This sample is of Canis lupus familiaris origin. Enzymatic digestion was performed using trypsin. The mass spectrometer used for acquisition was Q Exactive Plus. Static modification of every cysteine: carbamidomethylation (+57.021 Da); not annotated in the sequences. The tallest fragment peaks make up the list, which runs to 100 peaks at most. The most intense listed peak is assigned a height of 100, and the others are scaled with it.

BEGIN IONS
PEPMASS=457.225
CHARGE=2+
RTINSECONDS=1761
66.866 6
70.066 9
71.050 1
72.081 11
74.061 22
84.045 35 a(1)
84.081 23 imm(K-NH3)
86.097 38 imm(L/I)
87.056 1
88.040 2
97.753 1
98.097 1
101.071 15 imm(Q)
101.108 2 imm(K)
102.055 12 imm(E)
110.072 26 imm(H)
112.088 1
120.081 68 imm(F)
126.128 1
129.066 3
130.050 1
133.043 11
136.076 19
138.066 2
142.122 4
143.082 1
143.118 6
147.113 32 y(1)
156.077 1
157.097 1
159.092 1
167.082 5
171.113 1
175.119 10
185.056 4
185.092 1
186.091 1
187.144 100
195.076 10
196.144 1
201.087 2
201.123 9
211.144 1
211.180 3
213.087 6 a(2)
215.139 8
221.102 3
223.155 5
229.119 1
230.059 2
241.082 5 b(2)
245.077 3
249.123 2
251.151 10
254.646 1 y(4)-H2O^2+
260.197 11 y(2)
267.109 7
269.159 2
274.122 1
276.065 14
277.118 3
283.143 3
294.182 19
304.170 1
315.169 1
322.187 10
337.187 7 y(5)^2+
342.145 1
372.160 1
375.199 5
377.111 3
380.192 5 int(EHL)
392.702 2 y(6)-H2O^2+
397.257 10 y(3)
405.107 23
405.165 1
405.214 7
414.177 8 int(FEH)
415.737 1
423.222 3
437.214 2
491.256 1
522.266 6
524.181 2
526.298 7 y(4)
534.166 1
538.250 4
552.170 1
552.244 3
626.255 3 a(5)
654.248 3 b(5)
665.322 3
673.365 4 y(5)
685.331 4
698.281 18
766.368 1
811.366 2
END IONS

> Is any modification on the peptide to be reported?
Yes. Modification list: cyclisation to pyroglutamate on the N-terminus.

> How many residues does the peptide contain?
7 residues long.

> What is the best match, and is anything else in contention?
[-17.0265]-QEFEHLK [highly likely, 95%]

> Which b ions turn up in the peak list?
b2 and b5.

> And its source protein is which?
Laminin subunit alpha-4 (A0A8C0RCM6), residues 1546 to 1552; it is shared, with other genes numbering 8.